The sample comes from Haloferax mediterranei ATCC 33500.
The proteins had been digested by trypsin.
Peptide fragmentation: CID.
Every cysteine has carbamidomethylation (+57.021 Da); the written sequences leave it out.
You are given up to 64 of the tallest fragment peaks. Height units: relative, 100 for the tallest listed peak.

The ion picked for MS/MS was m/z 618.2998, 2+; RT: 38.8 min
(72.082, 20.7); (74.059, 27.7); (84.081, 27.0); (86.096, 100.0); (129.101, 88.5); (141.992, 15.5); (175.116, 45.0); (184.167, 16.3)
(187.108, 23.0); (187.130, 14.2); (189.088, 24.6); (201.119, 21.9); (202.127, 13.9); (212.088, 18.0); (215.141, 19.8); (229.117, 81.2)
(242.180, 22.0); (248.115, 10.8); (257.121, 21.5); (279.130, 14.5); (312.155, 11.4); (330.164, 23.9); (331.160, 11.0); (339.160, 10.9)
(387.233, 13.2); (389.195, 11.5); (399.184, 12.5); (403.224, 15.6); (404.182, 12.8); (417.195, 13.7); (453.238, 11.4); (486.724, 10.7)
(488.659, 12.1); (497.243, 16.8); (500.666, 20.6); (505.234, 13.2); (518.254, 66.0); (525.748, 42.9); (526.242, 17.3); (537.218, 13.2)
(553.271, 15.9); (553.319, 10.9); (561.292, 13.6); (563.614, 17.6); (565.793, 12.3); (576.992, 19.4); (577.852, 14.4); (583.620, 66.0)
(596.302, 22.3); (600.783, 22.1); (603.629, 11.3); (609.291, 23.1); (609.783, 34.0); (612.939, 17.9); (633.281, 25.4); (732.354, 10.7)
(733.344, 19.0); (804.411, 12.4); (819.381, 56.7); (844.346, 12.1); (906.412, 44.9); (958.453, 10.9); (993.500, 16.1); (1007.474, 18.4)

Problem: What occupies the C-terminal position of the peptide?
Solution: R (arginine).

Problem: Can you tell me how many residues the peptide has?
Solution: A total of 11 residues.

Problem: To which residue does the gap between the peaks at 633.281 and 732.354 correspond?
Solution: That is a gap of 99.073, so it matches valine (V) (residue mass 99.068).

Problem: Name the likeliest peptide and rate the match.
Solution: LDTSSVDDIDR, probability 90%

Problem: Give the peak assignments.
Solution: Imm-V 72.082; Imm-T 74.059; Imm-L/I 86.096; y1 175.116; b2 229.117; b3-H2O 312.155; b3 330.164; b4-H2O 399.184; y3 403.224; b4 417.195; y4 518.254; p-H2O++ 609.291; p-NH3++ 609.783; y5 633.281; y6 732.354; y7 819.381; y8 906.412

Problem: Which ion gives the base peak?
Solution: The annotation at m/z 86.096 is Imm-L/I, which stands for the immonium ion of leucine or isoleucine.

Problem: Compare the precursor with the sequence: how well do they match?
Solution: Theory gives m/z 618.2911; the error is then +14.0 ppm.